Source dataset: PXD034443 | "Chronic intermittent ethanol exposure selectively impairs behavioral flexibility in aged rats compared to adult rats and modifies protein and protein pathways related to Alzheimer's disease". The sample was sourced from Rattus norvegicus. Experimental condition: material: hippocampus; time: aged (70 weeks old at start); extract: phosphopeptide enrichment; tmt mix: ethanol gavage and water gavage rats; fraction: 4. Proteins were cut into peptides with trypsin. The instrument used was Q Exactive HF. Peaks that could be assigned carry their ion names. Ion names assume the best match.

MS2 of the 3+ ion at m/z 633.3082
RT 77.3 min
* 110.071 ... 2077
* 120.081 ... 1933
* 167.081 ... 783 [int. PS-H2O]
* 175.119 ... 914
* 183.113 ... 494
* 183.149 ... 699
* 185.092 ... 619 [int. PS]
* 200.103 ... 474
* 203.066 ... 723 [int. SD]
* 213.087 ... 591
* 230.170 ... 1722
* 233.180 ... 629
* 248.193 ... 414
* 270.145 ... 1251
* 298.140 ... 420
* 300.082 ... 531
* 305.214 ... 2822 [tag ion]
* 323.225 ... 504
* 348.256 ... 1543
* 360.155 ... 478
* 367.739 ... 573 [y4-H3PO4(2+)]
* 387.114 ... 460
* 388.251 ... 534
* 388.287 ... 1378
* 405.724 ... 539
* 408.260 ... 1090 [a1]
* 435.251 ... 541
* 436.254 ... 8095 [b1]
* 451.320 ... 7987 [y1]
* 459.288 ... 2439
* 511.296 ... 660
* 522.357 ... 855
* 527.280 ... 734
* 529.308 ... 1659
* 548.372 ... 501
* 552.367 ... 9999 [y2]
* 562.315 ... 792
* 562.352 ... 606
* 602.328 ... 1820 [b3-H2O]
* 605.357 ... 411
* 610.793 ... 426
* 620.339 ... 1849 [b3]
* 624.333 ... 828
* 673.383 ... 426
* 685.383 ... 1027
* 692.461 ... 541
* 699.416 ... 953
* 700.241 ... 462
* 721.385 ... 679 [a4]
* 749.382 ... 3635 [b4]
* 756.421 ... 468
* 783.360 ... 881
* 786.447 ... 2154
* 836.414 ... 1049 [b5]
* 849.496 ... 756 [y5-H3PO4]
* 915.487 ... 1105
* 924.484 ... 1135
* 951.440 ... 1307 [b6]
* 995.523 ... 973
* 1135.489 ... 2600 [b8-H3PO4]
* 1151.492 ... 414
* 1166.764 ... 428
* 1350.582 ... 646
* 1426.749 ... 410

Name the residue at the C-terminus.
Lysine (K).

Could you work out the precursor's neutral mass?
Mass (neutral) 1896.903 Da, computed as (m/z − 1.00728) × 3.

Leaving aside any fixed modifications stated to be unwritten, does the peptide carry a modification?
Yes: a TMTpro tag on the N-terminus, phosphorylation on S8 and a TMTpro tag on K11.

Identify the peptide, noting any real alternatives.
1. [TMTpro]-MPSESDDS[Phospho]LTK[TMTpro]: confident

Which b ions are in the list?
b1, b3, b4, b5 and b6.